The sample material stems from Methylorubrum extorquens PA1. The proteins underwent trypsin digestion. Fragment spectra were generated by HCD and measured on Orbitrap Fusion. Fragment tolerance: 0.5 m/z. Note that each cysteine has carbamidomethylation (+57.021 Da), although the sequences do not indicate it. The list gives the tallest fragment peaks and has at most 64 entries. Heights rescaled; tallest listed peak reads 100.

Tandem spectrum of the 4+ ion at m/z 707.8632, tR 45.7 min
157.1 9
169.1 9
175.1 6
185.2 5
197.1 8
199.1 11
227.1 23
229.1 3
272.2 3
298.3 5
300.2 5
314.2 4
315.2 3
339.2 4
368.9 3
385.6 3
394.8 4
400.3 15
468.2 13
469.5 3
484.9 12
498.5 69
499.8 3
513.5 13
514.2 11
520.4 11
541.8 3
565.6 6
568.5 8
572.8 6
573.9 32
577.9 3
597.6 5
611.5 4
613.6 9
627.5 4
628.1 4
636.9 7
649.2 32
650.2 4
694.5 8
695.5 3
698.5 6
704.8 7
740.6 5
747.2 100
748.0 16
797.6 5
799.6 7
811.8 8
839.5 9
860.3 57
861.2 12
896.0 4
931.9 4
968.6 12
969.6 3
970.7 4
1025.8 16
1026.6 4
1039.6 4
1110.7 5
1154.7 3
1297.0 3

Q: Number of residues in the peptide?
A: 27 residues long.

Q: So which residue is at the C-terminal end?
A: Arginine (R)

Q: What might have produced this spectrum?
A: IAEPEAEVEAAPEPVAAEPEPAAEKKR
Conf.: 0.99
Close rivals: none in contention

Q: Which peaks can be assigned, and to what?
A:
m/z 157.1: a(2) or y(1)-18
m/z 175.1: y(1)
m/z 185.2: b(2)
m/z 314.2: b(3)
m/z 400.3: y(7)^2
m/z 484.9: b(9)^2
m/z 498.5: y(14)^3
m/z 513.5: y(9)^2
m/z 520.4: b(10)^2
m/z 573.9: y(16)^3
m/z 577.9: y(10)^2
m/z 611.5: b(6)
m/z 613.6: y(11)^2 or y(5)-18
m/z 649.2: y(12)^2
m/z 698.5: y(13)^2
m/z 740.6: b(7)
m/z 747.2: y(14)^2
m/z 799.6: y(7)
m/z 811.8: y(15)^2
m/z 839.5: b(8)
m/z 860.3: y(16)^2
m/z 968.6: b(9)
m/z 969.6: b(9) isotope
m/z 1025.8: y(9)
m/z 1026.6: y(9) isotope
m/z 1039.6: b(10)
m/z 1110.7: b(11)
m/z 1154.7: y(10)
m/z 1297.0: y(12)

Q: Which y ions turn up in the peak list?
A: y1, y7, y9, y10, y12, y13, y14, y15 and y16.

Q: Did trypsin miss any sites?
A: After K25 and K26; 2 in total.

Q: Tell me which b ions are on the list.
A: b2, b3, b6, b7, b8, b9, b10 and b11.